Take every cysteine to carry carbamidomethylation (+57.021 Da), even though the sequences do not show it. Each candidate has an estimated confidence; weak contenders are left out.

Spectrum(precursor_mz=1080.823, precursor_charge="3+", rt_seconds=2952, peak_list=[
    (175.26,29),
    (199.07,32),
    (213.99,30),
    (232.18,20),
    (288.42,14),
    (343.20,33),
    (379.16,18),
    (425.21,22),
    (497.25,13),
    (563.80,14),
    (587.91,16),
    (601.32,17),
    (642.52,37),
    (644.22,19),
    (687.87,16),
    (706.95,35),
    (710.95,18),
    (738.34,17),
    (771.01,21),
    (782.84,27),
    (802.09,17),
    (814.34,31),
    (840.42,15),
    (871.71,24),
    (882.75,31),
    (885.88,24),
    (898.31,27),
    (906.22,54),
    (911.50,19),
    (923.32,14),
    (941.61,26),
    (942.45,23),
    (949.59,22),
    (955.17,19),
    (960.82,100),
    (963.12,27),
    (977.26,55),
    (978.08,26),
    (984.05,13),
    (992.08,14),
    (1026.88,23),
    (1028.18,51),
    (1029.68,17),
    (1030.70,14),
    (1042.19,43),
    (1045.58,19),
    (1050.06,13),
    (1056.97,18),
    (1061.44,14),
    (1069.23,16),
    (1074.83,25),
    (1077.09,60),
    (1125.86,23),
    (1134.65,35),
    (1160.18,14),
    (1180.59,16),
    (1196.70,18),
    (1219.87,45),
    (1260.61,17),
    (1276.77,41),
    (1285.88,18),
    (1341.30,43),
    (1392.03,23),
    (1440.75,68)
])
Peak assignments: 175.26 [y1], 288.42 [y2], 425.21 [y3], 911.50 [y7], 642.52 [y11++], 906.22 [y16++], 941.61 [y17++], 977.26 [y18++], 1077.09 [y20++], 1134.65 [y21++], 1219.87 [y23++], 1392.03 [y26++], 1440.75 [y27++], 960.82 [y27+++], 232.18 [b3], 213.99 [b3-H2O], 343.20 [b4-H2O], 1260.61 [a13], 706.95 [b15-H2O++ or y12++], 1074.83 [precursor-H2O+++]
Possible peptides:
1) SGSEPTEDGLDAEAAGQVNEGTVDEGHYHLR [0.90]
Molecular formula: C133H202N40O55
Share of listed intensity explained: 44%
Bond coverage: 14 of 30
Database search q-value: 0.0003
Taxon: Methylorubrum extorquens

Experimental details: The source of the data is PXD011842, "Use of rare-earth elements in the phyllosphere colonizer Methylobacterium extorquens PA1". The specimen is from Methylorubrum extorquens PA1. Experimental condition: strain: PA1; material: bacterial cells. Protein cleavage by trypsin. Fragmentation: HCD; instrument: Orbitrap Fusion. Expect fragment mass errors of up to 0.5 m/z.